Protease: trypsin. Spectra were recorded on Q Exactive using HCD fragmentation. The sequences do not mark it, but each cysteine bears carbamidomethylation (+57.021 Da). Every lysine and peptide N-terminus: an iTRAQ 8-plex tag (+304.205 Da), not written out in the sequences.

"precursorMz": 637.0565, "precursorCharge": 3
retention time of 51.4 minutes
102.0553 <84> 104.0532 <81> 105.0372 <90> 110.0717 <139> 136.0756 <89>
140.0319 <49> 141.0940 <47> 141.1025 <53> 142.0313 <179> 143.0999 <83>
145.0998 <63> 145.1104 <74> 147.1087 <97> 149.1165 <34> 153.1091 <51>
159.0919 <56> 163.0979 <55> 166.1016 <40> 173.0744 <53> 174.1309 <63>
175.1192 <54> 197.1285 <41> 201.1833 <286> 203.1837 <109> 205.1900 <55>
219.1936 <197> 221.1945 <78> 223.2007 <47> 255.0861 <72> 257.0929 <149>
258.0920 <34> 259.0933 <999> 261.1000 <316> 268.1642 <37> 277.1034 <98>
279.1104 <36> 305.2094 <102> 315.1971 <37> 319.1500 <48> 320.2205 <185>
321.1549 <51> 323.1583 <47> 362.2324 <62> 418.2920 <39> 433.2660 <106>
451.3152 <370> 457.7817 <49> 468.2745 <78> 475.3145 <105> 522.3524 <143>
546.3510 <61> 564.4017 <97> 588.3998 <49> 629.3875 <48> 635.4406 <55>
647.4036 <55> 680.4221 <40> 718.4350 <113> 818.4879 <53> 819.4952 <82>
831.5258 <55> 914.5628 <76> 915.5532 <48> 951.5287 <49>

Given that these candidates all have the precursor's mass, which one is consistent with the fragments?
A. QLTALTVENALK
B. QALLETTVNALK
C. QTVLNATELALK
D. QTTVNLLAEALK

QLTALTVENALK (A). Tally of matched b and y ions: 8 for A, 4 for B, 4 for C and 4 for D.

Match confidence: 0.99
Peak identities: 102.06 -> Imm-E, 305.21 -> whole tag, 433.27 -> b1, 451.32 -> y1, 546.35 -> b2, 564.40 -> y2, 629.39 -> b3-H2O, 635.44 -> y3, 647.40 -> b3, 718.44 -> b4, 831.53 -> b5, 914.56 -> b6-H2O, 915.55 -> b6-NH3